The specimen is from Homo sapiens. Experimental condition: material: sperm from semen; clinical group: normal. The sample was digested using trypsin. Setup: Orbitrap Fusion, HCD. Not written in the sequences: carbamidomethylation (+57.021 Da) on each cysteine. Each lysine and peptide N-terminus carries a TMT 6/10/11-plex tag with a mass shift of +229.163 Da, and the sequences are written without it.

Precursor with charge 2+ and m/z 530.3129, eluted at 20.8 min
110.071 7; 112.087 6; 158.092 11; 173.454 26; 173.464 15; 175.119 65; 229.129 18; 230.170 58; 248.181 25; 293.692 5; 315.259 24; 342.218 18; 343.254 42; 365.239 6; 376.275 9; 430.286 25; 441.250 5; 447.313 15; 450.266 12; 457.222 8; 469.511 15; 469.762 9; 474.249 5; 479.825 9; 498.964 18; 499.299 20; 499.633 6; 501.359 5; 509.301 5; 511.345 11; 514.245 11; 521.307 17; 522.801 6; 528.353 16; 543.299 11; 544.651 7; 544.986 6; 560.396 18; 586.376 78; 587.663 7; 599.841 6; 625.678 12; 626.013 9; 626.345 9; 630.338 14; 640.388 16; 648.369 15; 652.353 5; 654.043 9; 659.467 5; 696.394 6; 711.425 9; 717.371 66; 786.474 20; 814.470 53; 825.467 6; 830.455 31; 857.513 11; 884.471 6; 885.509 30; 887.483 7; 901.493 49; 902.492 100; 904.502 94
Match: LSVGPMAR [0.98]
Modifications: only the fixed ones; Molecular formula: C43[13C]4H83N12[15N]O12S; Calculated monoisotopic mass: 1058.6109 Da; Precursor mass error: +0.3 ppm; Share of listed intensity explained: 46%; Cleavages seen: 5 of 7; From protein: Fatty-acid amide hydrolase 1 (FAAH, O00519); Position in protein: 278-285; Precursor neutral mass: 1058.611 Da; Order taken from the database: V3-G4, P5-M6
Peaks accounted for:
175.119  y1
474.249  y4
630.338  y6
717.371  y7
343.254  b1
430.286  b2
586.376  b4
814.470  b6
885.509  b7
158.092  y1-17
229.129  y2-17
457.222  y4-17
514.245  y5-17
511.345  b3-18
315.259  a1
501.359  a3
786.474  a6
857.513  a7
521.307  p-18(2+)
112.087  immonium R-17
230.170  cleaved tag